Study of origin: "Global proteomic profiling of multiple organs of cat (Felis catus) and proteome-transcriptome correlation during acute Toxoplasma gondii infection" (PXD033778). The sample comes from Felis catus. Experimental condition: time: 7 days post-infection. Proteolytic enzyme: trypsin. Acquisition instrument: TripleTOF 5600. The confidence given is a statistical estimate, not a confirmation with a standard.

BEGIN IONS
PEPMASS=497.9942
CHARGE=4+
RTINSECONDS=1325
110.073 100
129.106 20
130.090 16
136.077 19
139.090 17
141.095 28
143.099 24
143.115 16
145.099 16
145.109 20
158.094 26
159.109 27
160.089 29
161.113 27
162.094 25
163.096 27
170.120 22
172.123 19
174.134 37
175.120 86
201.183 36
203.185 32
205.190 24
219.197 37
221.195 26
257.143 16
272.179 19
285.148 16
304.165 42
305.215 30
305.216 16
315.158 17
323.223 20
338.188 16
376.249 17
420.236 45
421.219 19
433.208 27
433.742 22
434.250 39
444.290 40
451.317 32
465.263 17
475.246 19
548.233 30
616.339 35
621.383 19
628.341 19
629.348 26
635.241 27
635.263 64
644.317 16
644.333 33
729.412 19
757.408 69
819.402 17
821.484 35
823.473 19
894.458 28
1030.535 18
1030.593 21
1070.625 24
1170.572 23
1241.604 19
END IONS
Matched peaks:
175.120 → y1+
304.165 → y2+
433.208 → y3+
548.233 → y4+
635.263 → y5+
420.236 → b1+
644.333 → b3+
757.408 → b4+
894.458 → b5+
1170.572 → b7+
1241.604 → b8+
158.094 → y1-NH3+
616.339 → a3+
110.073 → immonium H
305.215 → tag ion
Peptide call: (+304.21)-DSHLHFEAISDEER
Estimated confidence: confident, 99%
Other contenders: n/a
Modifications: an iTRAQ 8-plex tag on the N-terminus | Formula: C78[13C]7H129N24[15N]O30 | Mass error: -3.3 ppm | Share of listed intensity explained: 37% | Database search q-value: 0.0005 | Protein's organism: Felis catus | Order not fixed by the main ion series: S2-H3, F6-E7